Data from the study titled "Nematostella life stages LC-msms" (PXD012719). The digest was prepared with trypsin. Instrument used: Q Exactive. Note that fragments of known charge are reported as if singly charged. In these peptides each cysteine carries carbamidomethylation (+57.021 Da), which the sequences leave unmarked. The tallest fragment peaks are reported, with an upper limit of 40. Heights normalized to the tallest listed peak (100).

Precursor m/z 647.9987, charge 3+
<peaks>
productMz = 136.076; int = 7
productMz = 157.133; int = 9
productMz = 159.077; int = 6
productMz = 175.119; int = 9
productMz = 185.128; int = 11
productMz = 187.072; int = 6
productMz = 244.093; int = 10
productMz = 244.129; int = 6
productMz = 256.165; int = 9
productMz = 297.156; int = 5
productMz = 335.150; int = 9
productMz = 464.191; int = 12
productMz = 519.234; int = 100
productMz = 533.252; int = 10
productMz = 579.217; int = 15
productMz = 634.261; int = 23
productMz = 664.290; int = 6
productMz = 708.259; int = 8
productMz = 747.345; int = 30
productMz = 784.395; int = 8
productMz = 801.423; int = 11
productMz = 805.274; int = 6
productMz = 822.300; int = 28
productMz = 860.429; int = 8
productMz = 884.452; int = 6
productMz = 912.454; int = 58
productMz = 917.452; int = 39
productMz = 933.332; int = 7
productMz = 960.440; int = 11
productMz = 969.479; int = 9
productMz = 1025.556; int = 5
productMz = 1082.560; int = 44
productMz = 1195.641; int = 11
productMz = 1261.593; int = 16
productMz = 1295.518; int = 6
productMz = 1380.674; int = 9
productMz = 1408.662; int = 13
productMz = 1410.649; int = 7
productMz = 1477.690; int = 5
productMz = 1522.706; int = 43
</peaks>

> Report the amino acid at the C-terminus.
That is arginine (R).

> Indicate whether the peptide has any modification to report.
None.

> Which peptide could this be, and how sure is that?
  IGRPSDTGQIGIIDPSCR (confidence 0.99)

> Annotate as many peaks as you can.
159.077 internal-TG
175.119 y1
335.150 y2
519.234 y4
634.261 y5
747.345 y6
784.395 b8
860.429 y7
912.454 b9
917.452 y8
1082.560 b11
1195.641 b12

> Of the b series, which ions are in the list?
b8, b9, b11 and b12.

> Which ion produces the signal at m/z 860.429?
The identity of the m/z 860.429 peak is y7: the last 7 residues (IIDPSCR), charge 1+.